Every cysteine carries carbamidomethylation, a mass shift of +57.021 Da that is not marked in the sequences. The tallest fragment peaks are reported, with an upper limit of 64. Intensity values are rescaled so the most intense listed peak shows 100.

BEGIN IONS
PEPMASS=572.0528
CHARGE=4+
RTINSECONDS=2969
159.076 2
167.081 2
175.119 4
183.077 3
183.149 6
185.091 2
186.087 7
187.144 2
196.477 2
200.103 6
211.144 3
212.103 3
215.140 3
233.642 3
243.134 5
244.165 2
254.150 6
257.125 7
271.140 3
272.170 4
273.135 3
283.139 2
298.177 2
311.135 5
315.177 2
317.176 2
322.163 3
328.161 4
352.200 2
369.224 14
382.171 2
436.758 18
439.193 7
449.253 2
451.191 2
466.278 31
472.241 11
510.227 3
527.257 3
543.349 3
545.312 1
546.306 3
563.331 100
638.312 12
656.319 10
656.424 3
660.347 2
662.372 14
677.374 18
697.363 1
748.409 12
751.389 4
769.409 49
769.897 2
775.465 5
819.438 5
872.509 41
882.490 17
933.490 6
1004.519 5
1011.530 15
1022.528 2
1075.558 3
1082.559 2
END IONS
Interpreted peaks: 175.119 = y1; 272.170 = y2; 369.224 = y3; 466.278 = y4; 233.642 = y4++; 563.331 = y5; 677.374 = y6; 748.409 = y7; 819.438 = y8; 933.490 = y9; 1004.519 = y10; 1075.558 = y11; 472.241 = b4; 656.319 = b6; 769.409 = b7; 882.490 = b8; 1011.530 = b9; 1082.559 = b10; 352.200 = y3-NH3; 449.253 = y4-NH3; 546.306 = y5-NH3; 660.347 = y6-NH3; 638.312 = b6-H2O; 751.389 = b7-H2O; 167.081 = internal PS-H2O; 185.091 = internal PS; 186.087 = internal AN; 200.103 = internal AQ; 212.103 = internal NP; 215.140 = internal LE-CO; 243.134 = internal LE; 257.125 = internal AAN; 271.140 = internal AQA; 283.139 = internal ANP; 298.177 = internal PSL; 328.161 = internal AANA
Likeliest peptide: KEVDPSLLEAQAANAANPPPPR
Posterior probability: 0.99
PTMs: none; Error: +0.4 ppm; Bond coverage: 17 of 21; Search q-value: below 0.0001; Protein match: Diploid state maintenance protein chpA (SMACR_02818, A0A8S8ZYZ9); Location: 75-96; Organism: Sordaria macrospora; Order taken from the database: K1-D4, P5-S6

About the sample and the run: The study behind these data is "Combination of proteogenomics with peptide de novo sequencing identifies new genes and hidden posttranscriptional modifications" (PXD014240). The sample was sourced from Sordaria macrospora. Recorded for this sample: strain: R19027 (wild type); genotype: wild type; genome: PRJNA391581; material: mycelium; time: 7 days; medium: BMM liquid medium; method: trypsin digestion, pH 8. Proteins were subjected to digestion with trypsin.